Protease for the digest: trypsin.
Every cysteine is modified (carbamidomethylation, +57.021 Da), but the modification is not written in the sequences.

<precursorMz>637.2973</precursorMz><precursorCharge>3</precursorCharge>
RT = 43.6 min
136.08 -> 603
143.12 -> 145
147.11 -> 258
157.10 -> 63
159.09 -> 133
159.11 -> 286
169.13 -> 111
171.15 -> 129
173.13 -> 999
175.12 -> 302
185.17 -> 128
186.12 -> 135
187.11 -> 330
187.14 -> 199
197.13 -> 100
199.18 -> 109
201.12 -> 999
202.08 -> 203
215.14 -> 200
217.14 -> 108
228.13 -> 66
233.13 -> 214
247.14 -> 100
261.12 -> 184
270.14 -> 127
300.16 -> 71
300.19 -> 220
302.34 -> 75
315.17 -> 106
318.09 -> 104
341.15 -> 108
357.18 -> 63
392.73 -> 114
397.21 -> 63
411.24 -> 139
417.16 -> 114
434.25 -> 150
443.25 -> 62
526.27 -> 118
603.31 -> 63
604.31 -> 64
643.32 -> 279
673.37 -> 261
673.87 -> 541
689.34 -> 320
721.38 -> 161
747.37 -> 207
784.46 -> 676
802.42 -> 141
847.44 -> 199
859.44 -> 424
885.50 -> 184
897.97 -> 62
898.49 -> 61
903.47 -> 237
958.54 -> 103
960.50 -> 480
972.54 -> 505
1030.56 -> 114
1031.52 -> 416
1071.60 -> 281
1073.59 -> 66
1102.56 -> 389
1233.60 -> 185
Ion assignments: 175.12 = y(1) | 411.24 = y(3) | 526.27 = y(4) | 689.34 = y(5) | 802.42 = y(6) | 859.44 = y(7) | 960.50 = y(8) | 1031.52 = y(9) | 1102.56 = y(10) | 1233.60 = y(11) | 747.37 = y(13)²⁺ | 187.11 = b(2) | 417.16 = b(4) | 159.11 = a(2) | 318.09 = int. SDD | 136.08 = immonium Y
Proposed peptide: VSDDPYMAATGIYDVHR
Certainty: very strong
Molecular formula: C83H124N22O28S
Precursor error: +1.3 ppm
Matched intensity: 32%
Cleavages seen: 12 of 16
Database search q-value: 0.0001
Observed mass: 1908.870 Da
Stretches of unproven order: V1-S2, P5-Y6, V15-H16